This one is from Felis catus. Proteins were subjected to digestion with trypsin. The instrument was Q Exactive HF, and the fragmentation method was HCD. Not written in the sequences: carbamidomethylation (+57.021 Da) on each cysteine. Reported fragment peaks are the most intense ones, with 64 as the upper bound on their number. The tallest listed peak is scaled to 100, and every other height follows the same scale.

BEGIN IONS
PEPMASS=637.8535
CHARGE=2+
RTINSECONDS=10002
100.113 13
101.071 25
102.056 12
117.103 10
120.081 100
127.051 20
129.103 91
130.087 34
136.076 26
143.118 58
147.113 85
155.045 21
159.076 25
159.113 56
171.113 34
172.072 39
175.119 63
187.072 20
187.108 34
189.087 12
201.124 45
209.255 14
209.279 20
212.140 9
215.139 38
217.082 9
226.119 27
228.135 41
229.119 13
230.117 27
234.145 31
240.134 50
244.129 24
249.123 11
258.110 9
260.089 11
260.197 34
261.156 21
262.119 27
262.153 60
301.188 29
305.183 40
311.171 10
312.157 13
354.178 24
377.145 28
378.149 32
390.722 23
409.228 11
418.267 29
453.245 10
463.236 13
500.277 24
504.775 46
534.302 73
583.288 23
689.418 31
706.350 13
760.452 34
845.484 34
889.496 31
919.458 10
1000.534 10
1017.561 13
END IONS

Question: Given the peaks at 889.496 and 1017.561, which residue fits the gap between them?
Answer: Observed difference: 128.065. Matching residue: glutamine (Q). Residue mass: 128.059.

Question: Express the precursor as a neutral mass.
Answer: By the relation M = (m/z − 1.00728) × 2, M is 1273.692 Da.

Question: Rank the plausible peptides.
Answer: GTVQEAGTLLASK - 99%

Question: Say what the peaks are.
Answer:
147.113,y1 +K
234.145,y2 +S
305.183,y3 +A
418.267,y4 +L
689.418,y7 +GTL
760.452,y8 +A
889.496,y9 +E
1017.561,y10 +Q
159.076,b2 +GT
129.103,y1-H2O
130.087,y1-NH3
1000.534,y10-NH3
500.277,y10-H2O(2+)
240.134,b3-H2O
258.110,EAG internal
101.071,immonium Q
102.056,immonium E

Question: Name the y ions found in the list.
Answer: y1, y2, y3, y4, y7, y8, y9 and y10.

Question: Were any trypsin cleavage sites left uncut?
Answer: None present.